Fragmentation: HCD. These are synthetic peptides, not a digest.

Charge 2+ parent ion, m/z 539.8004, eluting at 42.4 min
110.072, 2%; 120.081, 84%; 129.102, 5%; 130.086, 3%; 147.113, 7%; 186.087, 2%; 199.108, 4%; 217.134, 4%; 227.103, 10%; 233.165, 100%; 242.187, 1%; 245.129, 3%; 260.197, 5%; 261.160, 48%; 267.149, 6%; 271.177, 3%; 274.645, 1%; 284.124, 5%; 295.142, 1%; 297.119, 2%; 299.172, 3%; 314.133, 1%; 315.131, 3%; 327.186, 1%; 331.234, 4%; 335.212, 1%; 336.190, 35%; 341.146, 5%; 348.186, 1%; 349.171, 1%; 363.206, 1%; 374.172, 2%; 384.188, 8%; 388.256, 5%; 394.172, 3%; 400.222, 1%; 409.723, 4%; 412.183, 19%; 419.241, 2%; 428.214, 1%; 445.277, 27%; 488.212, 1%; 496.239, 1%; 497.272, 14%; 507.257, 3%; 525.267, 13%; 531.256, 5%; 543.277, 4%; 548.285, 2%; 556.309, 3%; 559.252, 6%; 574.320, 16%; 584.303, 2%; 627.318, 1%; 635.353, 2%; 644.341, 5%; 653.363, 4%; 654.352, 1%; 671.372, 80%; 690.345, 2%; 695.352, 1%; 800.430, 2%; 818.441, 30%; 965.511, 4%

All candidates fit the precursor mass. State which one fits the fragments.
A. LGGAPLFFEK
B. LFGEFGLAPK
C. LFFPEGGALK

C.

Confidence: 0.99
Assigned peaks: y1 (147.113); y2 (260.197); y3 (331.234); y4 (388.256); y5 (445.277); y6 (574.320); y7 (671.372); y7 2+ (336.190); y8 (818.441); y8 2+ (409.723); y9 (965.511); b2 (261.160); y1-H2O (129.102); y1-NH3 (130.086); y2-H2O (242.187); y6-H2O (556.309); y7-H2O (653.363); y7-NH3 (654.352); y7-H2O 2+ (327.186); y8-H2O (800.430); a2 (233.165); int(GGA) (186.087); int(PE-CO) (199.108); int(FP-CO) (217.134); int(PE) (227.103); int(FP) (245.129); int(FF-CO) (267.149); int(PEG) (284.124); int(FF) (295.142); int(GGAL) (299.172); int(EGGA) (315.131); int(PEGG) (341.146); int(FPE) (374.172); int(PEGGA) (412.183); int(PEGGAL) (525.267); immonium F (120.081)